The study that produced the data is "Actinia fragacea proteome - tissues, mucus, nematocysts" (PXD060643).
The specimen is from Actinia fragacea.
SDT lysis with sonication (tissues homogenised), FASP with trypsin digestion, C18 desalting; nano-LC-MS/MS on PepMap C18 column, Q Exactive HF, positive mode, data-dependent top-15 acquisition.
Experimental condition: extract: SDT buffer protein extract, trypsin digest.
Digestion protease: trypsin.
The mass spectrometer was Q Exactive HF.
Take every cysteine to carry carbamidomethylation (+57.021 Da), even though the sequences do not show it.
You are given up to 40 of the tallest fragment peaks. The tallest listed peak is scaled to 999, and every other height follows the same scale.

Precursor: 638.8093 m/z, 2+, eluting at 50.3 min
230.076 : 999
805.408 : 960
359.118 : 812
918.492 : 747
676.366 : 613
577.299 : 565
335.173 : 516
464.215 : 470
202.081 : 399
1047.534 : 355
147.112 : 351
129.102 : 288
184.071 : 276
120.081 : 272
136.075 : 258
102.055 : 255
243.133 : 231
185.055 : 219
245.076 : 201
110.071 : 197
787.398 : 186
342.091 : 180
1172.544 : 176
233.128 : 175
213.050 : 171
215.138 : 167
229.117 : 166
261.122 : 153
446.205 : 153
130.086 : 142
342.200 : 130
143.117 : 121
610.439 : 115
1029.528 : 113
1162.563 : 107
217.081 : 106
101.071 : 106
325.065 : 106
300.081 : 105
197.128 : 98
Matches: {"NDELEVIEGMK": "99%"}
Modified residues: none; Calculated monoisotopic mass: 1275.6017 Da; Mass error: +1.9 ppm; Explained intensity: 81%; Backbone bonds with an ion: 9 of 10; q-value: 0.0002; Neutral mass: 1275.604 Da; Cleavage: one end was not made by the enzyme
Annotation:
102.055: imm(E)
129.102: y1-18
130.086: y1-17
147.112: y1
202.081: a2
213.050: b2-17
215.138: internal EL-28
217.081: internal DE-28
229.117: internal EV
230.076: b2
243.133: internal EL
245.076: internal DE
261.122: y2-17
335.173: y3
342.091: b3-17
342.200: internal LEV
359.118: b3
446.205: y4-18
464.215: y4
577.299: y5
676.366: y6
787.398: y7-18
805.408: y7
918.492: y8
1029.528: y9-18
1047.534: y9
1162.563: y10